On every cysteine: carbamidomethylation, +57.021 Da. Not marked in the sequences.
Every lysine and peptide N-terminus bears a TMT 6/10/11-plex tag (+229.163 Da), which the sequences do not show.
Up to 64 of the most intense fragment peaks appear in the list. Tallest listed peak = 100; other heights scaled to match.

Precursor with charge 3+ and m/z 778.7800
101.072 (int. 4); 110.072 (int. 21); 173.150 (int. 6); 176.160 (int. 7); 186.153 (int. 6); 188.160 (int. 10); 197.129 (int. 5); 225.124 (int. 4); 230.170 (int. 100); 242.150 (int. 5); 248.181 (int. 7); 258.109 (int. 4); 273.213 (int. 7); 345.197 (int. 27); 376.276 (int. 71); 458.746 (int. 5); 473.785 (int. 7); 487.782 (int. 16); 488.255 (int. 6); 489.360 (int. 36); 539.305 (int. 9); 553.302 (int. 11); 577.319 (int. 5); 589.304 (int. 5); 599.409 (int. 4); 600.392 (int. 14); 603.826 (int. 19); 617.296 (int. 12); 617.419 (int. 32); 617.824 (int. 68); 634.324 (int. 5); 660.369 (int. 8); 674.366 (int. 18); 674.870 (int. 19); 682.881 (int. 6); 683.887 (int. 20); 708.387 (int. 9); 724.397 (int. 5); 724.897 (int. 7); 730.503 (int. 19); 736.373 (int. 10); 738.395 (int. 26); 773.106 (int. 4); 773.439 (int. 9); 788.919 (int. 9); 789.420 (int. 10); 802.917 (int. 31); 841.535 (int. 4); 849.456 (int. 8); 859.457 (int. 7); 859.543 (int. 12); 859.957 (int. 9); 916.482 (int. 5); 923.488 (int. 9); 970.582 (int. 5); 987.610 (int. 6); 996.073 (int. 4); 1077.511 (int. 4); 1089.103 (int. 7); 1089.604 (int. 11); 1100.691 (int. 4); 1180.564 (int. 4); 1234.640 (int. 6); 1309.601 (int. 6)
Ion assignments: immonium Q at 101.072, whole tag at 230.170, internal-LQ at 242.150, internal-QE at 258.109, b1 at 345.197, y1 at 376.276, b4(2+) at 487.782, b2 at 488.255, y2 at 489.360, b5(2+) at 553.302, a3 at 589.304, y3-H2O at 599.409, y3-NH3 at 600.392, b3 at 617.296, y3 at 617.419, b6(2+) at 617.824, b7(2+) at 674.366, b7(2+) 13C at 674.870, y4 at 730.503, b8(2+) at 738.395, parent-NH3(3+) at 773.106, parent-NH3(3+) 13C at 773.439, b9(2+) at 802.917, y5-H2O at 841.535, b10(2+) at 859.457, y5 at 859.543, b10(2+) 13C at 859.957, b11(2+) at 923.488, y6-NH3 at 970.582, y6 at 987.610, y7 at 1100.691, b6 at 1234.640
ID: DE(me)EKMELQEIQLK
Match probability: 0.45
Alternatives: DE(me)EKMEIQEIQLK, probability 0.45
These differ only by I and L, which have the same mass.
Observed mass: 2333.318 Da

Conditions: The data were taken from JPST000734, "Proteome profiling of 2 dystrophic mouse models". The material is from Mus musculus. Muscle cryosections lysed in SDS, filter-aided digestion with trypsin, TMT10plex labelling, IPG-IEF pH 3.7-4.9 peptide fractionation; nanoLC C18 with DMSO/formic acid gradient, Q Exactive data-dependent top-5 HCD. The sample: strain: C57BL/6 background; material: tibialis anterior muscle; health: mixed: healthy and Duchenne muscular dystrophy models; multiplexed genotypes: wild type, mdx, mdx52 (3 mice each); fraction: IEF fraction 42. Cleaved with trypsin. Acquisition: HCD on Q Exactive.